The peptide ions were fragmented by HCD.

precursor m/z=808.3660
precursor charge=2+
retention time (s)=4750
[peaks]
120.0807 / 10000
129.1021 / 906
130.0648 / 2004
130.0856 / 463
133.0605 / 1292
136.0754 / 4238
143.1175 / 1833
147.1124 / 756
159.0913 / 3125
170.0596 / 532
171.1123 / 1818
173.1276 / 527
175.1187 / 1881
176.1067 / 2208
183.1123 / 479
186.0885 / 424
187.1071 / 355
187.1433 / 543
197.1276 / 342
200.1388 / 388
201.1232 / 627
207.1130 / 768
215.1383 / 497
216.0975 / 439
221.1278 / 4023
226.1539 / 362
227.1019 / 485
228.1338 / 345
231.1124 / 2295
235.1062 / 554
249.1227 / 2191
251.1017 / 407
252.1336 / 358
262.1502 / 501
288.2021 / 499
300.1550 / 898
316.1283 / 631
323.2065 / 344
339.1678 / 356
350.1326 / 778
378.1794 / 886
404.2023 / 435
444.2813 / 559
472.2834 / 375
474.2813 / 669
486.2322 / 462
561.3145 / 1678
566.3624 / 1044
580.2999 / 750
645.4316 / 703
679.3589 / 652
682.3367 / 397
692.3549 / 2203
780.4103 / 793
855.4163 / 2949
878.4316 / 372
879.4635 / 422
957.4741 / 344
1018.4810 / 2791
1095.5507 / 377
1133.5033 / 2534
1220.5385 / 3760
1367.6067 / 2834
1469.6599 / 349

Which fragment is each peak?
120.0807 imm. F
136.0754 imm. Y
221.1278 a2
1220.5385 y9
159.0913 imm. W
855.4163 y6
1367.6067 y10
1018.4810 y7
1133.5033 y8
231.1124 b2-H2O
692.3549 y5
249.1227 b2
175.1187 y1
561.3145 y4
378.1794 b3-H2O
350.1326 internal-FSD
207.1130 internal-FS-CO
474.2813 y3
235.1062 internal-FS
288.2021 y2

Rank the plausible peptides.
FTFSDYYMSWIR
Match probability: 0.99